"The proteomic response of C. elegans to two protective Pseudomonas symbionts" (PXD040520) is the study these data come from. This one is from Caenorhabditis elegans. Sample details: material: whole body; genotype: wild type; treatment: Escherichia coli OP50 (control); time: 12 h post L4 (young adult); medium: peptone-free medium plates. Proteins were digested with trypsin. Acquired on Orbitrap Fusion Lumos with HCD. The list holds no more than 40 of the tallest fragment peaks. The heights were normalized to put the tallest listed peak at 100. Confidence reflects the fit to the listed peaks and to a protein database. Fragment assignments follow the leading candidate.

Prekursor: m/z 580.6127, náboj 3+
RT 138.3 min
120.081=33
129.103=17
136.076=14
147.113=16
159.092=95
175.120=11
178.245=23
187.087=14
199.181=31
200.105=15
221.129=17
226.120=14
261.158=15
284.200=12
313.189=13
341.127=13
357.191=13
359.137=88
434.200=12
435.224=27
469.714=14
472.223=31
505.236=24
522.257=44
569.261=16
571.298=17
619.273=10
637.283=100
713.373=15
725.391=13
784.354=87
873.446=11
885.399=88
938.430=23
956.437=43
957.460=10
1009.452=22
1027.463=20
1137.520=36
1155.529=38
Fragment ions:
ion	m/z
y1	147.113
y2	261.158
y4	435.224
y5	522.257
y6	637.283
y7	784.354
y8	885.399
y9	956.437
y10	1027.463
y12	1155.529
b3	359.137
b4	472.223
b7	713.373
y1-H2O	129.103
y6-H2O	619.273
y8-H2O^2+	434.200
y9-H2O	938.430
y9-H2O^2+	469.714
y10-H2O	1009.452
y10-H2O^2+	505.236
y12-H2O	1137.520
y12-H2O^2+	569.261
b3-H2O	341.127
internal GAA	200.105
internal LIG	284.200
internal IGAA	313.189
imm F	120.081
imm W	159.092
Ranked matches:
1. DGWLIGAAATFDSSSNK [confident, 99%]
Mods: none; Formula: C76H114N20O27; Theoretical neutral mass: 1738.8162 Da; Precursor error: +0.0 ppm; Explained intensity: 84%; Backbone bonds with an ion: 12 of 16; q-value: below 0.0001; Source protein: Probable voltage-dependent anion-selective channel (vdac-1, Q21752); Organism: Caenorhabditis elegans; Order taken from the database: D1-W3, G6-A7